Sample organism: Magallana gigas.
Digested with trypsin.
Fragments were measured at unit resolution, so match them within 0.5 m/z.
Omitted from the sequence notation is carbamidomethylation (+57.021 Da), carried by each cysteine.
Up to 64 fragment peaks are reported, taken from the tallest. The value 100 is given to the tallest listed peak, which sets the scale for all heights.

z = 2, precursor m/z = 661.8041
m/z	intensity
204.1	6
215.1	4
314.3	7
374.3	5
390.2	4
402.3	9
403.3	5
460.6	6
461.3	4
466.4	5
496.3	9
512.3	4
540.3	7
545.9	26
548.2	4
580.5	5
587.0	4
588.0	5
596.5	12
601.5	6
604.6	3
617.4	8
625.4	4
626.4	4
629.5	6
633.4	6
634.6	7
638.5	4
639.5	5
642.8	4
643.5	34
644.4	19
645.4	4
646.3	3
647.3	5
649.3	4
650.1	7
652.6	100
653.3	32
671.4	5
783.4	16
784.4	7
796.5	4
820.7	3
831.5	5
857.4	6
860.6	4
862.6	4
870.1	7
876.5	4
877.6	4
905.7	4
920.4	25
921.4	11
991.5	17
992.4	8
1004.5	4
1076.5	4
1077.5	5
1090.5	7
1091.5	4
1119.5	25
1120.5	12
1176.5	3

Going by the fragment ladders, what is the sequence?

Precursor: m/z 661.8041; charge: 2+; neutral mass: 1321.594 Da.

We read the y series from the C-terminus, starting from water plus a proton (19.018):
y2 204.1: +185.1 = a gap consistent with A + N, or G + K/Q
y4 466.4: +262.3 = a gap consistent with D + F, or D + M(+15.99), or M + M, or V + Y
y6 783.4: +317.0 = a gap consistent with M + W
y7 920.4: +137.0 = H
y8 991.5: +71.1 = A
y9 1090.5: +99.0 = V
Spacing between the final y ion and MH+: 232.1 = a gap consistent with M + T

The b series is read from the N-terminus and starts from a proton (1.007):
b ion 540.3: +539.3 = an open gap
b ion 671.4: +131.1 = M
b ion 857.4: +186.0 = W
b ion 1004.5: +147.1 = F
b ion 1119.5: +115.0 = D
b ion 1176.5: +57.0 = G
Going from the last b ion to the whole peptide (MH+ minus water): 128.1 = K/Q

That gives [232.1 Da]VAHMWFDG(K/Q); these steps do not settle the rest.

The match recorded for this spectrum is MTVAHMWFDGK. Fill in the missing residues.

MT accounts for the 232.1 gap (calc. 232.088).
Its calculated mass is 1321.595 Da, and the precursor gives 1321.594.

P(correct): 0.99
Explained peaks:
204.1	y2
215.1	b2-H2O
314.3	b3-H2O
466.4	y4
496.3	y8^2
512.3	a5
540.3	b5
545.9	y9^2
596.5	y10^2
652.6	parent-H2O^2
671.4	b6
783.4	y6
784.4	y6 M+1
857.4	b7
920.4	y7
921.4	y7 M+1
991.5	y8
992.4	y8 M+1
1004.5	b8
1090.5	y9
1119.5	b9
1120.5	b9 M+1
1176.5	b10